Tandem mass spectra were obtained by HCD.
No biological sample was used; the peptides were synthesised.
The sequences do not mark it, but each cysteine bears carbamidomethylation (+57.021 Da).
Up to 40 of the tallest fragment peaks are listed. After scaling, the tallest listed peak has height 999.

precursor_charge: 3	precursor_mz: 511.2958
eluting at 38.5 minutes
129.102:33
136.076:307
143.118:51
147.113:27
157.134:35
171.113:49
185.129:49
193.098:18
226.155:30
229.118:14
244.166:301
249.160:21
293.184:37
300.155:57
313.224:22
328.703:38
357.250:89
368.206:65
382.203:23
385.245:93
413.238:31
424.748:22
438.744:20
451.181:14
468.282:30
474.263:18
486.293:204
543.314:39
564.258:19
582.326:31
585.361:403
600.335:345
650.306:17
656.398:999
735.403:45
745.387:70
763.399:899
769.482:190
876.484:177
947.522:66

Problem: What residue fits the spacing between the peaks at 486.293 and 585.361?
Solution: It works out to 99.068, which fits valine (V) (residue mass 99.068).

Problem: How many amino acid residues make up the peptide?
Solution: 14 residues in total.

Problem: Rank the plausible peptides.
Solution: KAITEGYIAVELPK
Reliability: near certain

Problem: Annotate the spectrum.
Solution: y6 (656.398), b7 (763.399), y5 (585.361), b6 (600.335), immonium Y (136.076), y2 (244.166), y4 (486.293), y7 (769.482), b8 (876.484), y7^2 (385.245), y3 (357.250), b7-H2O (745.387), b9 (947.522), int AVE (300.155), int AV-CO (143.118), int AV (171.113), int AI (185.129), a7 (735.403), b5 (543.314), y6^2 (328.703), y5^2 (293.184), int AI-CO (157.134), y1-H2O (129.102), b6-H2O (582.326), int IAVE (413.238), y2-H2O (226.155), y4-H2O (468.282), y1 (147.113), b7^2 (382.203), b3 (313.224), b8^2 (438.744), b9^2 (474.263), int VE (229.118), int TEGY (451.181)

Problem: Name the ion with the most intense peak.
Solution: m/z 656.398, ion y6, the last 6 residues (AVELPK), charge 1+.

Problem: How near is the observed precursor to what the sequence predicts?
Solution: Compared with the calculated m/z (511.2959), the error amounts to -0.1 ppm.